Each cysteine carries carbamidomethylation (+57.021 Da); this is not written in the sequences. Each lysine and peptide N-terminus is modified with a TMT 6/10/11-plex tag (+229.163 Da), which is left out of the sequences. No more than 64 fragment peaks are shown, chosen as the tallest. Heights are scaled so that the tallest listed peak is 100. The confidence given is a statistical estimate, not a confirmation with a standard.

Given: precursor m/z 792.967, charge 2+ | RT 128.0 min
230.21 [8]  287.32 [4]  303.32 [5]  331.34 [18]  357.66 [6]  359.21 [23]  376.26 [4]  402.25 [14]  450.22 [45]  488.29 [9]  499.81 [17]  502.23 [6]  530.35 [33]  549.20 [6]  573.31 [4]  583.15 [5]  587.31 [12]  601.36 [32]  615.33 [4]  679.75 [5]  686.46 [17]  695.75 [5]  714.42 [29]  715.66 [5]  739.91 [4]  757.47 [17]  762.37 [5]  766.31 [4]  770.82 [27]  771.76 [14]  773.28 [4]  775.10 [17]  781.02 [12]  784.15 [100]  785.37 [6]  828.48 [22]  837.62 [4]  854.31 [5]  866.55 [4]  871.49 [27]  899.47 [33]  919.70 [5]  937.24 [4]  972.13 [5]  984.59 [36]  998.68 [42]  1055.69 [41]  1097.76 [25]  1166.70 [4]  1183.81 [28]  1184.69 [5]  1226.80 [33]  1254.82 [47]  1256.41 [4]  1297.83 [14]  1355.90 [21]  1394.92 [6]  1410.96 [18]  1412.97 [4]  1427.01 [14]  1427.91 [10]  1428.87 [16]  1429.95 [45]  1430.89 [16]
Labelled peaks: 359.21 y3 +ALR | 488.29 y4 +E | 587.31 y5 +V | 686.46 y6 +V | 757.47 y7 +A | 871.49 y8 +N | 984.59 y9 +L | 1055.69 y10 +A | 1183.81 y11 +Q | 1254.82 y12 +A | 331.34 b1 +T | 402.25 b2 +A | 530.35 b3 +Q | 601.36 b4 +A | 714.42 b5 +L | 828.48 b6 +N | 899.47 b7 +A | 998.68 b8 +V | 1097.76 b9 +V | 1226.80 b10 +E | 1297.83 b11 +A | 1410.96 b12 +L | 1166.70 y11-NH3 | 303.32 a1 | 502.23 a3 | 573.31 a4 | 784.15 parent-H2O(2+) | 1184.69 y11 M+1
Interpretation: TAQALNAVVEALR
Match probability: 0.99
Not ruled out: none
Modified residues: only the fixed ones | Chemical formula: C66[13C]4H122N19[15N]O21 | Theoretical neutral mass: 1583.9198 Da | Share of listed intensity explained: 65% | Cleavages seen: 12 of 12 | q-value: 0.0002 | Protein's organism: Paratrimastix pyriformis | Order not shown by the fragments: none

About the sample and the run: The sample analysed here came from Paratrimastix pyriformis. Experimental condition: material: cells; tmt channels: differential centrifugation subcellular fractions (LOPIT). Digestion: trypsin. MS/MS on Orbitrap Fusion, fragmentation by CID. MS2 resolution: low (0.5 m/z tolerance).